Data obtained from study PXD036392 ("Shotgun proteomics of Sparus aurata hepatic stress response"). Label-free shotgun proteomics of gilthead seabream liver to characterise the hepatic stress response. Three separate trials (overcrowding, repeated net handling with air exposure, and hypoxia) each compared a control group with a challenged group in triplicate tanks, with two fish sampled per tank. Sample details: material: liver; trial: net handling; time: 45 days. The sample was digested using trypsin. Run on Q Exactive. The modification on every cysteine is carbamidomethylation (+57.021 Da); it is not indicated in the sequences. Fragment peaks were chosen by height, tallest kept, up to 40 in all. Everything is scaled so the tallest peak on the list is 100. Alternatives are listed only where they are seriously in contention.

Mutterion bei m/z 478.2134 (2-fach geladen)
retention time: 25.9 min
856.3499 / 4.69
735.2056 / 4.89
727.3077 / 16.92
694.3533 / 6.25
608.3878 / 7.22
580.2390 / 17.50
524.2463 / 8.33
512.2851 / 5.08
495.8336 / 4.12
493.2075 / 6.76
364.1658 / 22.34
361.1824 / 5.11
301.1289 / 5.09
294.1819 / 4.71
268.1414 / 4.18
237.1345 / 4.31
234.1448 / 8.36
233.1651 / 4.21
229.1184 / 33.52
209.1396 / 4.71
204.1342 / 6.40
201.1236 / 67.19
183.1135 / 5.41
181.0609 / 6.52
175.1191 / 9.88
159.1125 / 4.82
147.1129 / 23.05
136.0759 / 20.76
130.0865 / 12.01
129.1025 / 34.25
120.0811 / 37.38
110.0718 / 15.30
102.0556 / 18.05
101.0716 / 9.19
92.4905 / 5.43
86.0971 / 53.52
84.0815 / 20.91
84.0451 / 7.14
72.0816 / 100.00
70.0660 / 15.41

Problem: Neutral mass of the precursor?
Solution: 954.412 Da; that is (m/z − 1.00728) times 2.

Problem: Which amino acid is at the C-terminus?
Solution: Lysine, K.

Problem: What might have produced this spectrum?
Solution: VEFSECGK
Confidence: 0.99

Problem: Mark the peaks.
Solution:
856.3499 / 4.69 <y7>
735.2056 / 4.89 <unknown>
727.3077 / 16.92 <y6>
694.3533 / 6.25 <unknown>
608.3878 / 7.22 <unknown>
580.2390 / 17.50 <y5>
524.2463 / 8.33 <unknown>
512.2851 / 5.08 <unknown>
495.8336 / 4.12 <unknown>
493.2075 / 6.76 <y4>
364.1658 / 22.34 <y3>
361.1824 / 5.11 <unknown>
301.1289 / 5.09 <unknown>
294.1819 / 4.71 <unknown>
268.1414 / 4.18 <unknown>
237.1345 / 4.31 <unknown>
234.1448 / 8.36 <unknown>
233.1651 / 4.21 <unknown>
229.1184 / 33.52 <b2>
209.1396 / 4.71 <unknown>
204.1342 / 6.40 <y2>
201.1236 / 67.19 <a2>
183.1135 / 5.41 <unknown>
181.0609 / 6.52 <unknown>
175.1191 / 9.88 <unknown>
159.1125 / 4.82 <unknown>
147.1129 / 23.05 <y1>
136.0759 / 20.76 <unknown>
130.0865 / 12.01 <y1-NH3>
129.1025 / 34.25 <y1-H2O>
120.0811 / 37.38 <immonium F>
110.0718 / 15.30 <unknown>
102.0556 / 18.05 <immonium E>
101.0716 / 9.19 <unknown>
92.4905 / 5.43 <unknown>
86.0971 / 53.52 <unknown>
84.0815 / 20.91 <immonium K-NH3>
84.0451 / 7.14 <immonium E-H2O>
72.0816 / 100.00 <immonium V>
70.0660 / 15.41 <unknown>

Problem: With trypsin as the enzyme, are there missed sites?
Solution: No, none.

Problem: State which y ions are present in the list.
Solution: y1, y2, y3, y4, y5, y6 and y7.

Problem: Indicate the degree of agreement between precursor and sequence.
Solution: Theory gives m/z 478.2131; the error is then +0.6 ppm.